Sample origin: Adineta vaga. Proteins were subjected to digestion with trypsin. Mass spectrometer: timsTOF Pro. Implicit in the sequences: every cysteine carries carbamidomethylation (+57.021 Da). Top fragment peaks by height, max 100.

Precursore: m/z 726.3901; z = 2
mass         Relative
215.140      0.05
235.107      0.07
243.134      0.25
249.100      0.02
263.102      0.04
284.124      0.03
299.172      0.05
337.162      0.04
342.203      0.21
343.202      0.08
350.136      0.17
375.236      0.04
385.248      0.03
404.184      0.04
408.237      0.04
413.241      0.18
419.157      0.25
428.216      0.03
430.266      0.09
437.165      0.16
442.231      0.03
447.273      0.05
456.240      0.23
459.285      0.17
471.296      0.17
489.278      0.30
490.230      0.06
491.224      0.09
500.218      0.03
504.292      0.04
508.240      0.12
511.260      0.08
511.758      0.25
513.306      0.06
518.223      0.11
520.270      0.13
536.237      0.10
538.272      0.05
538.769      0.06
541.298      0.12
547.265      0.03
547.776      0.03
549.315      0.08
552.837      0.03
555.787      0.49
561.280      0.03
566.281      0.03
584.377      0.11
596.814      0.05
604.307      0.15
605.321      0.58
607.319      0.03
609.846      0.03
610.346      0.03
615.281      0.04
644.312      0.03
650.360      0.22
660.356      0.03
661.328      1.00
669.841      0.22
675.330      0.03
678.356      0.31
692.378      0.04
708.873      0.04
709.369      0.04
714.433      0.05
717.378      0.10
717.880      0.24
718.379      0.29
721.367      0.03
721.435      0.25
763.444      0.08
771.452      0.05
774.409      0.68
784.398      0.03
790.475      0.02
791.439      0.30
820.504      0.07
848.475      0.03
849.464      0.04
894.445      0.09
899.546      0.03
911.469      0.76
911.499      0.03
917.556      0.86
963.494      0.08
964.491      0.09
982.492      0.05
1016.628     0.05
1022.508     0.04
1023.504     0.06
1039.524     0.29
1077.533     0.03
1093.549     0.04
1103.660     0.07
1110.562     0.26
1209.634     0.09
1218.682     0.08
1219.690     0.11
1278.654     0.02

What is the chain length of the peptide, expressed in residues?
The peptide has 12 residues.

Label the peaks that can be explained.
661.328	y5
911.469	y7
774.409	y6
555.787	y9^2+
678.356	b6
791.439	b7
1039.524	y8
718.379	parent-17^2+ 13C
1110.562	y9
511.758	y8-17^2+
717.880	parent-17^2+
456.240	y7^2+
669.841	y11^2+
342.203	b3
413.241	b4
520.270	y8^2+
541.298	b5
717.378	parent-18^2+
894.445	y7-17
511.260	y8-18^2+
513.306	a5
1022.508	y8-17
337.162	internal AQH
1093.549	y9-17
428.216	internal LDAQ
547.265	y9-17^2+
660.356	b6-18
566.281	b10-17^2+
385.248	a4

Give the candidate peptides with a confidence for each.
ILDAQHLIDEER
Confidence in the match: 0.85
Likely interfering peptide: SFDSVPVHLGPLGK, 2+, precursor 726.90. Ions: b2 235.107, b3 350.136, y5 471.296, b5 536.237, y6 584.377, y10 1016.628, y11 1103.660